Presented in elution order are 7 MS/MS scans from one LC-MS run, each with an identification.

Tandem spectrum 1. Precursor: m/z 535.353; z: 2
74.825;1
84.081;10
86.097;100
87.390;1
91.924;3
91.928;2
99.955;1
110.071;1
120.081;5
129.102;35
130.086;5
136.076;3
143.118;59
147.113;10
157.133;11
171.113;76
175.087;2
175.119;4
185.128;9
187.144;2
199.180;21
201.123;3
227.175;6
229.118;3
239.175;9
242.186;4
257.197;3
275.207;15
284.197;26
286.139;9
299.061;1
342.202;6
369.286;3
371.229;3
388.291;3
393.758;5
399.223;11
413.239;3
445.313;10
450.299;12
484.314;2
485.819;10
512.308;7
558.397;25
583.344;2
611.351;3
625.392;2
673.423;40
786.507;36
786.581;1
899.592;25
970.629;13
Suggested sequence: VALIDLGLKK 0.99
Annotated peaks:
74.825;1 = ?
84.081;10 = Imm-K-NH3
86.097;100 = Imm-L/I
87.390;1 = ?
91.924;3 = ?
91.928;2 = ?
99.955;1 = ?
110.071;1 = ?
120.081;5 = ?
129.102;35 = y1-H2O
130.086;5 = y1-NH3
136.076;3 = ?
143.118;59 = a2
147.113;10 = y1
157.133;11 = internal AL-CO
171.113;76 = b2
175.087;2 = ?
175.119;4 = ?
185.128;9 = internal AL
187.144;2 = ?
199.180;21 = internal LI-CO
201.123;3 = internal ID-CO
227.175;6 = internal LI
229.118;3 = internal ID
239.175;9 = ?
242.186;4 = internal LK
257.197;3 = y2-H2O
275.207;15 = y2
284.197;26 = b3
286.139;9 = internal DLG
299.061;1 = ?
342.202;6 = internal LID
369.286;3 = ?
371.229;3 = ?
388.291;3 = y3
393.758;5 = y7++
399.223;11 = internal IDLG
413.239;3 = internal ALID
445.313;10 = y4
450.299;12 = y8++
484.314;2 = a5
485.819;10 = y9++
512.308;7 = b5
558.397;25 = y5
583.344;2 = ?
611.351;3 = ?
625.392;2 = b6
673.423;40 = y6
786.507;36 = y7
786.581;1 = ?
899.592;25 = y8
970.629;13 = y9

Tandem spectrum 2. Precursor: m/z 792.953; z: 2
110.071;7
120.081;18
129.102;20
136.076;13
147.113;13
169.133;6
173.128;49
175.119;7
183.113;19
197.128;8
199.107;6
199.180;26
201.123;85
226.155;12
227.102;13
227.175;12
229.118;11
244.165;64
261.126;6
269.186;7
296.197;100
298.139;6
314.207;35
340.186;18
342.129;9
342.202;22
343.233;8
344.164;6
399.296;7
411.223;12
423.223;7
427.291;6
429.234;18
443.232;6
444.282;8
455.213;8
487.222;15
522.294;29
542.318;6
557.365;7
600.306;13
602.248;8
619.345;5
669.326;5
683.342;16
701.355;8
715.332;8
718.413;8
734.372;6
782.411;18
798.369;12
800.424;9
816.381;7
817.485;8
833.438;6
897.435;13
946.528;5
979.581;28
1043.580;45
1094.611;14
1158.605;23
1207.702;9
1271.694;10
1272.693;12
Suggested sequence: ISIIDPELM(+15.99)LTVPK 0.99
Annotated peaks:
110.071;7 = ?
120.081;18 = ?
129.102;20 = y1-H2O
136.076;13 = ?
147.113;13 = y1
169.133;6 = internal VP-CO
173.128;49 = a2
175.119;7 = ?
183.113;19 = b2-H2O
197.128;8 = internal VP
199.107;6 = internal PE-CO
199.180;26 = internal II-CO
201.123;85 = b2
226.155;12 = y2-H2O
227.102;13 = internal PE
227.175;12 = internal II
229.118;11 = internal ID
244.165;64 = y2
261.126;6 = internal LM(+15.99)
269.186;7 = ?
296.197;100 = b3-H2O
298.139;6 = ?
314.207;35 = b3
340.186;18 = internal PEL
342.129;9 = internal DPE
342.202;22 = internal IID
343.233;8 = y3
344.164;6 = ?
399.296;7 = a4
411.223;12 = ?
423.223;7 = ?
427.291;6 = b4
429.234;18 = internal SIID
443.232;6 = ?
444.282;8 = y4
455.213;8 = internal IDPE
487.222;15 = internal PELM(+15.99)
522.294;29 = y9++
542.318;6 = b5
557.365;7 = y5
600.306;13 = internal PELM(+15.99)L
602.248;8 = ?
619.345;5 = ?
669.326;5 = ?
683.342;16 = ?
701.355;8 = internal PELM(+15.99)LT
715.332;8 = ?
718.413;8 = ?
734.372;6 = ?
782.411;18 = ?
798.369;12 = ?
800.424;9 = ?
816.381;7 = ?
817.485;8 = y7
833.438;6 = ?
897.435;13 = ?
946.528;5 = y8
979.581;28 = y9-CH4SO
1043.580;45 = y9
1094.611;14 = y10-CH4SO
1158.605;23 = y10
1207.702;9 = ?
1271.694;10 = y11
1272.693;12 = y11 iso1

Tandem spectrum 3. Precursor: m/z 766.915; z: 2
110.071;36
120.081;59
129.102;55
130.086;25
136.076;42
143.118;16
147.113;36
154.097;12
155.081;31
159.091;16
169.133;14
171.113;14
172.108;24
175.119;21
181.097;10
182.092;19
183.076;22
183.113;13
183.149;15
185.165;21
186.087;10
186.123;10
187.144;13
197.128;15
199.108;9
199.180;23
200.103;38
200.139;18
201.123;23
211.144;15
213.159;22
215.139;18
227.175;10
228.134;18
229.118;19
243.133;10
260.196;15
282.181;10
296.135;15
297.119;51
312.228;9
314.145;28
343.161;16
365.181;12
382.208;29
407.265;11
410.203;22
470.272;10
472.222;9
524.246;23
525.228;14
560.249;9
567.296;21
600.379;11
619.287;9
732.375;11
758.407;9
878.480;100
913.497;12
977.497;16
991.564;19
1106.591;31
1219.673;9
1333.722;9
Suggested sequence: QANIDIPTLC(+57.02)FLK 0.99
Annotated peaks:
110.071;36 = ?
120.081;59 = Imm-F
129.102;55 = y1-H2O
130.086;25 = y1-NH3
136.076;42 = ?
143.118;16 = ?
147.113;36 = y1
154.097;12 = ?
155.081;31 = ?
159.091;16 = ?
169.133;14 = ?
171.113;14 = internal PT-CO
172.108;24 = a2
175.119;21 = ?
181.097;10 = internal PT-H2O
182.092;19 = b2-H2O
183.076;22 = b2-NH3
183.113;13 = ?
183.149;15 = internal IP-CO
185.165;21 = ?
186.087;10 = internal AN
186.123;10 = ?
187.144;13 = internal TL-CO
197.128;15 = internal TL-H2O
199.108;9 = internal PT
199.180;23 = ?
200.103;38 = b2
200.139;18 = internal NI-CO
201.123;23 = internal ID-CO
211.144;15 = internal IP
213.159;22 = ?
215.139;18 = internal TL
227.175;10 = ?
228.134;18 = internal NI
229.118;19 = internal ID
243.133;10 = ?
260.196;15 = y2
282.181;10 = ?
296.135;15 = b3-H2O
297.119;51 = b3-NH3
312.228;9 = ?
314.145;28 = b3
343.161;16 = internal NID
365.181;12 = ?
382.208;29 = y6-H2O++
407.265;11 = y3
410.203;22 = b4-NH3
470.272;10 = ?
472.222;9 = internal PTLC(+57.02)
524.246;23 = b5-H2O
525.228;14 = b5-NH3
560.249;9 = ?
567.296;21 = y4
600.379;11 = ?
619.287;9 = internal PTLC(+57.02)F
732.375;11 = internal PTLC(+57.02)FL
758.407;9 = ?
878.480;100 = y7
913.497;12 = ?
977.497;16 = ?
991.564;19 = y8
1106.591;31 = y9
1219.673;9 = y10
1333.722;9 = y11

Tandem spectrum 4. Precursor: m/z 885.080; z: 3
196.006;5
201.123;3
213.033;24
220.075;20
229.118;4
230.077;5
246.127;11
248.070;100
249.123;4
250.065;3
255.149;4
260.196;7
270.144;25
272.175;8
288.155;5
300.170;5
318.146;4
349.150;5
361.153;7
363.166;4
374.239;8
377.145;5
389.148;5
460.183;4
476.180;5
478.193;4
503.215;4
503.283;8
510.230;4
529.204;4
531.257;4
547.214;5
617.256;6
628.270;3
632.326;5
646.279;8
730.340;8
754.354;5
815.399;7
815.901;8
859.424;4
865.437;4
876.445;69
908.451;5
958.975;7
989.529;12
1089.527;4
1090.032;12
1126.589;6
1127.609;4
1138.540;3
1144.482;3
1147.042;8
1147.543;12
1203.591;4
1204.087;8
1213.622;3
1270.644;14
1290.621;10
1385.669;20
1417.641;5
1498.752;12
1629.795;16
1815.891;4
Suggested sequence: SC(+57.02)IDGGFTSVMIDGSHLPFEENIK 0.99
Annotated peaks:
196.006;5 = ?
201.123;3 = internal ID-CO
213.033;24 = ?
220.075;20 = a2
229.118;4 = internal ID
230.077;5 = internal DGG
246.127;11 = ?
248.070;100 = b2
249.123;4 = internal FT
250.065;3 = ?
255.149;4 = ?
260.196;7 = y2
270.144;25 = internal TSV-H2O
272.175;8 = ?
288.155;5 = internal TSV
300.170;5 = ?
318.146;4 = internal SVM
349.150;5 = ?
361.153;7 = b3
363.166;4 = internal GGFT
374.239;8 = y3
377.145;5 = internal DGGF
389.148;5 = internal C(+57.02)ID
460.183;4 = ?
476.180;5 = b4
478.193;4 = ?
503.215;4 = internal PFEE
503.283;8 = y4
510.230;4 = ?
529.204;4 = ?
531.257;4 = ?
547.214;5 = ?
617.256;6 = internal PFEEN
628.270;3 = ?
632.326;5 = y5
646.279;8 = ?
730.340;8 = internal PFEENI
754.354;5 = ?
815.399;7 = y14++
815.901;8 = y14++ iso1
859.424;4 = y7-NH3
865.437;4 = ?
876.445;69 = y7
908.451;5 = y16++
958.975;7 = y17++
989.529;12 = y8
1089.527;4 = y20++
1090.032;12 = ?
1126.589;6 = y9
1127.609;4 = ?
1138.540;3 = y21-NH3++
1144.482;3 = ?
1147.042;8 = y21++
1147.543;12 = y21++ iso1
1203.591;4 = y22++
1204.087;8 = y22++ iso1
1213.622;3 = y10
1270.644;14 = y11
1290.621;10 = ?
1385.669;20 = y12
1417.641;5 = ?
1498.752;12 = y13
1629.795;16 = y14
1815.891;4 = y16

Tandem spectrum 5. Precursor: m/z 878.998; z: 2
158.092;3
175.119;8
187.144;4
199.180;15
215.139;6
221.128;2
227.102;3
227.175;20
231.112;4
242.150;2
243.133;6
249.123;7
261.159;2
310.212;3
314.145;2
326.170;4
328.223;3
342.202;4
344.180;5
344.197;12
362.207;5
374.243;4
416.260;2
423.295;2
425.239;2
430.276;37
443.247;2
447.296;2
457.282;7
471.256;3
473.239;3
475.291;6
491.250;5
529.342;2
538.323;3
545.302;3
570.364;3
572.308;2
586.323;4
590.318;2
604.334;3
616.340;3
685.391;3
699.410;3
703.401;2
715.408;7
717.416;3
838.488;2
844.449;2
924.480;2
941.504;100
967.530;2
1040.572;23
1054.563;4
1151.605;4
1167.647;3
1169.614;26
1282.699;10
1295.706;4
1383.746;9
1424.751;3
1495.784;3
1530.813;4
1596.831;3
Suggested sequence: LLFTLEVPEVADGVVR 0.99
Annotated peaks:
158.092;3 = y1-NH3
175.119;8 = y1
187.144;4 = internal TL-CO
199.180;15 = a2
215.139;6 = internal TL
221.128;2 = internal FT-CO
227.102;3 = internal PE
227.175;20 = b2
231.112;4 = internal FT-H2O
242.150;2 = ?
243.133;6 = internal LE
249.123;7 = internal FT
261.159;2 = internal LF
310.212;3 = ?
314.145;2 = ?
326.170;4 = internal EVP
328.223;3 = ?
342.202;4 = internal LEV
344.180;5 = internal TLE
344.197;12 = internal LFT-H2O
362.207;5 = internal LFT
374.243;4 = b3
416.260;2 = ?
423.295;2 = ?
425.239;2 = internal VPEV
430.276;37 = y4
443.247;2 = internal TLEV
447.296;2 = a4
457.282;7 = b4-H2O
471.256;3 = y9++
473.239;3 = ?
475.291;6 = b4
491.250;5 = internal FTLE
529.342;2 = ?
538.323;3 = ?
545.302;3 = y5
570.364;3 = b5-H2O
572.308;2 = ?
586.323;4 = ?
590.318;2 = ?
604.334;3 = ?
616.340;3 = y6
685.391;3 = ?
699.410;3 = b6-H2O
703.401;2 = ?
715.408;7 = y7
717.416;3 = b6
838.488;2 = ?
844.449;2 = y8
924.480;2 = y9-NH3
941.504;100 = y9
967.530;2 = ?
1040.572;23 = y10
1054.563;4 = ?
1151.605;4 = y11-H2O
1167.647;3 = ?
1169.614;26 = y11
1282.699;10 = y12
1295.706;4 = ?
1383.746;9 = y13
1424.751;3 = ?
1495.784;3 = ?
1530.813;4 = y14
1596.831;3 = ?

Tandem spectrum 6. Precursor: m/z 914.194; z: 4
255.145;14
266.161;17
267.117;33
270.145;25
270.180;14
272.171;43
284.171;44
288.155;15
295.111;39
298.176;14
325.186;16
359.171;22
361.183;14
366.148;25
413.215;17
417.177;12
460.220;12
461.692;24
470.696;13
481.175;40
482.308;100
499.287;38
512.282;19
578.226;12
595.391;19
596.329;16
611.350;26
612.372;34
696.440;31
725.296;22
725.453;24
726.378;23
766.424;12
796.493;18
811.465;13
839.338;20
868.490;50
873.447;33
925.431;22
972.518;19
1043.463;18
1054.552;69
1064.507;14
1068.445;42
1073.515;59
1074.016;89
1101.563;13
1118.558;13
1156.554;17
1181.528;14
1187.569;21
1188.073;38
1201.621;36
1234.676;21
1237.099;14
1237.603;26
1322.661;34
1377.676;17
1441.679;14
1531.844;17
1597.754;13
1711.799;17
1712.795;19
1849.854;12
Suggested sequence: M(+15.99)FADPFNTAGLVIDPSLHNGYEFEVFDVVEHK 0.90
Annotated peaks:
255.145;14 = ?
266.161;17 = y2-H2O
267.117;33 = a2
270.145;25 = ?
270.180;14 = internal GLV
272.171;43 = ?
284.171;44 = y2
288.155;15 = ?
295.111;39 = b2
298.176;14 = internal PSL
325.186;16 = ?
359.171;22 = internal PFN
361.183;14 = ?
366.148;25 = b3
413.215;17 = y3
417.177;12 = b4-CH4SO
460.220;12 = internal PFNT
461.692;24 = ?
470.696;13 = ?
481.175;40 = b4
482.308;100 = ?
499.287;38 = ?
512.282;19 = y4
578.226;12 = b5
595.391;19 = ?
596.329;16 = ?
611.350;26 = y5
612.372;34 = ?
696.440;31 = ?
725.296;22 = b6
725.453;24 = ?
726.378;23 = y6
766.424;12 = ?
796.493;18 = ?
811.465;13 = ?
839.338;20 = b7
868.490;50 = ?
873.447;33 = y7
925.431;22 = ?
972.518;19 = y8
1043.463;18 = ?
1054.552;69 = ?
1064.507;14 = y18-H2O++
1068.445;42 = b10
1073.515;59 = y18++
1074.016;89 = y18++ iso1
1101.563;13 = y9
1118.558;13 = ?
1156.554;17 = ?
1181.528;14 = b11
1187.569;21 = y20++
1188.073;38 = y20++ iso1
1201.621;36 = ?
1234.676;21 = ?
1237.099;14 = y21++
1237.603;26 = y21++ iso1
1322.661;34 = ?
1377.676;17 = y11
1441.679;14 = ?
1531.844;17 = ?
1597.754;13 = y13
1711.799;17 = y14
1712.795;19 = y14 iso1
1849.854;12 = ?

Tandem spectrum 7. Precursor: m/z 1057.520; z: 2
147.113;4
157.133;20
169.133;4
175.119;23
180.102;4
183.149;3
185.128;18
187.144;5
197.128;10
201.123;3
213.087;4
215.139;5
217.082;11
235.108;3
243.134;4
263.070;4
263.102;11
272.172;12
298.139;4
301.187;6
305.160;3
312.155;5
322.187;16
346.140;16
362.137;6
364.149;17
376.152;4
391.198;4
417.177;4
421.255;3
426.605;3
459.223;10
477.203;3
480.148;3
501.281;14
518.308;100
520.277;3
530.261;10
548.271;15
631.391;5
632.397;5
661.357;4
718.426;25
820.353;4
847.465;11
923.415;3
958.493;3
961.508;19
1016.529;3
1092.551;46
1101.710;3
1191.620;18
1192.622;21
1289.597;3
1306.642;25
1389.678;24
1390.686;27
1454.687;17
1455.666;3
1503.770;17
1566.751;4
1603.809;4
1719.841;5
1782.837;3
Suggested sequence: AIFDTLM(+15.99)DVMNESLPVFR 0.99
Annotated peaks:
147.113;4 = ?
157.133;20 = a2
169.133;4 = internal PV-CO
175.119;23 = y1
180.102;4 = ?
183.149;3 = ?
185.128;18 = b2
187.144;5 = internal TL-CO
197.128;10 = internal PV
201.123;3 = internal SL
213.087;4 = ?
215.139;5 = internal TL
217.082;11 = internal DT
235.108;3 = internal FD-CO
243.134;4 = ?
263.070;4 = internal M(+15.99)D
263.102;11 = internal FD
272.172;12 = ?
298.139;4 = ?
301.187;6 = ?
305.160;3 = y2-NH3
312.155;5 = ?
322.187;16 = y2
346.140;16 = internal DVM
362.137;6 = internal M(+15.99)DV
364.149;17 = internal FDT
376.152;4 = internal LM(+15.99)D
391.198;4 = ?
417.177;4 = ?
421.255;3 = y3
426.605;3 = ?
459.223;10 = ?
477.203;3 = internal DTLM(+15.99)
480.148;3 = ?
501.281;14 = y4-NH3
518.308;100 = y4
520.277;3 = a5
530.261;10 = b5-H2O
548.271;15 = b5
631.391;5 = y5
632.397;5 = ?
661.357;4 = b6
718.426;25 = y6
820.353;4 = ?
847.465;11 = y7
923.415;3 = b8
958.493;3 = b9-CH4SO
961.508;19 = y8
1016.529;3 = ?
1092.551;46 = y9
1101.710;3 = ?
1191.620;18 = y10
1192.622;21 = y10 iso1
1289.597;3 = ?
1306.642;25 = y11
1389.678;24 = y12-CH4SO
1390.686;27 = y12-CH4SO iso1
1454.687;17 = ?
1455.666;3 = ?
1503.770;17 = ?
1566.751;4 = y13
1603.809;4 = y14-CH4SO
1719.841;5 = ?
1782.837;3 = y15

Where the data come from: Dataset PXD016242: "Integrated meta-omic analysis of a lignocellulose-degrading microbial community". The sample: organism: SEM1b microbial consortium (Ruminiclostridium thermocellum, Coprothermobacter proteolyticus, Methanothermobacter thermautotrophicus and others); material: cells from culture; medium: spruce cellulose medium; time: 13 h. Proteins were subjected to digestion with trypsin. Measured on Q Exactive (HCD).